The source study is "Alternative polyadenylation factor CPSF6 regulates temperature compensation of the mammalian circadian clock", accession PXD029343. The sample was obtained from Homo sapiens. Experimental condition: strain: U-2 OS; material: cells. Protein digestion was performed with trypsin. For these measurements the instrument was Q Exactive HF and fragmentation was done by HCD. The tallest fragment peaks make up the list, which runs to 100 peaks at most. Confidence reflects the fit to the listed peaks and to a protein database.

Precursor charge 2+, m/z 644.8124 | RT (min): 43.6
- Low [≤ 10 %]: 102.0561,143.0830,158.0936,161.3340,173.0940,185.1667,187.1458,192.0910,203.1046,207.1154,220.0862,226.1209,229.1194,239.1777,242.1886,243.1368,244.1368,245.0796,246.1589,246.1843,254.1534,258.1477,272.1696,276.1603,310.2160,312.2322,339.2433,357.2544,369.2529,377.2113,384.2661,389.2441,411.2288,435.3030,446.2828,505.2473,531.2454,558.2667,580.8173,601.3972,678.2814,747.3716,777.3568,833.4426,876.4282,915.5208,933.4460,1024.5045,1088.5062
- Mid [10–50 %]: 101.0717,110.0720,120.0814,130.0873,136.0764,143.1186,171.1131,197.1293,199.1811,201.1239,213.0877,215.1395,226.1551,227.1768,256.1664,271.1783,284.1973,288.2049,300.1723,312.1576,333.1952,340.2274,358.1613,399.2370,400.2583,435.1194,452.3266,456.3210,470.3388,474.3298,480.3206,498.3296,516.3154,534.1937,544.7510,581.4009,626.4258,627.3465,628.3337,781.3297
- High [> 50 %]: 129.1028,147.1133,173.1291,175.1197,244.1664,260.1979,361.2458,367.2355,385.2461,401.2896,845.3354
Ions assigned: y(1) +K = 147.1133; y(2) +P = 244.1664; y(5) +N[Deamidated]GD = 531.2454; y(6) +M[Oxidation] = 678.2814; y(7) +V = 777.3568; y(8) +V = 876.4282; y(10) +PD = 1088.5062; y(10)++ = 544.7510; b(2) +SL = 201.1239; y(1)-H2O = 129.1028; y(1)-NH3 = 130.0873; y(2)-H2O = 226.1551; y(10)-CH4SO = 1024.5045; a(2) = 173.1291
Proposed sequence: SLPDVVM[Oxidation]N[Deamidated]GDPK
Posterior probability: 95%
Modifications: oxidation on M7 and deamidation on N8; Precursor error: +6.7 ppm; Matched intensity: 21%; Cleavages seen: 7 of 11; Protein: Cysteine desulfurase (NFS1, Q9Y697); Organism: Homo sapiens; Order not fixed by the main ion series: S1-L2, P3-D4, N8-D10